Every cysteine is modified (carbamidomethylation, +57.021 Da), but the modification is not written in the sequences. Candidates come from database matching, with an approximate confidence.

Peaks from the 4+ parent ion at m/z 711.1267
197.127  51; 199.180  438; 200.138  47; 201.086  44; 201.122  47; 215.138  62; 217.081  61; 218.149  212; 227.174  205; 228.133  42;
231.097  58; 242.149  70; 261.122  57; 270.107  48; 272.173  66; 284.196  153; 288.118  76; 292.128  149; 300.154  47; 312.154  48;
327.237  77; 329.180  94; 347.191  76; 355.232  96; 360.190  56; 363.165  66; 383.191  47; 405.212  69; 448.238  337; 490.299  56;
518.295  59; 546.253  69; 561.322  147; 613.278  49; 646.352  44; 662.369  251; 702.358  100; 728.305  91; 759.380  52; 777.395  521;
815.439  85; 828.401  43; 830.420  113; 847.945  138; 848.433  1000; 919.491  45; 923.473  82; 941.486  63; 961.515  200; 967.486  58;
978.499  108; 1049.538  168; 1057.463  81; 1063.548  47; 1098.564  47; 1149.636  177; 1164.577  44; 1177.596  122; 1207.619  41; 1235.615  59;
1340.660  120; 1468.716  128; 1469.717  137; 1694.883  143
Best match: LLGAYQAYLRPYVGEWLADTITEAK (confidence 99%)
Modified residues: none
Calculated monoisotopic mass: 2840.4749 Da
Error: +1.0 ppm
Matched intensity: 76%
Bonds covered: 15 of 24
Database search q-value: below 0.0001
Protein: Apolipoprotein A-II (apoa2, A0A671WM58)
Protein's organism: Sparus aurata
Measured neutral mass: 2840.478 Da
Order not shown by the fragments: A7-R10, P11-E15, A24-K25
Peaks accounted for:
218.149	y2
347.191	y3
448.238	y4
561.322	y5
662.369	y6
777.395	y7
848.433	y8
961.515	y9
1098.564	y19²⁺
227.174	b2
284.196	b3
355.232	b4
518.295	b5
646.352	b6
1149.636	b10
1694.883	b15
847.945	b15²⁺
200.138	y2-H2O
201.122	y2-NH3
329.180	y3-H2O
759.380	y7-H2O
830.420	y8-H2O
1235.615	y21-NH3²⁺
199.180	a2
327.237	a4
490.299	a5
197.127	int. TI-H2O
201.086	int. EA
215.138	int. TI
217.081	int. DT
231.097	int. TE
242.149	int. LGA
261.122	int. PY
270.107	int. ADT-H2O
288.118	int. ADT
292.128	int. YQ
300.154	int. LAD
360.190	int. PYV
363.165	int. AYQ
405.212	int. LGAY
546.253	int. PYVGE

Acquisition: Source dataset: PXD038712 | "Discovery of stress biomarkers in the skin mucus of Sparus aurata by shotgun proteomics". Organism(s): Sparus aurata. Sample conditions: material: skin mucus; treatment: hypoxia. Enzyme used for proteolysis: trypsin. Data acquired on Q Exactive.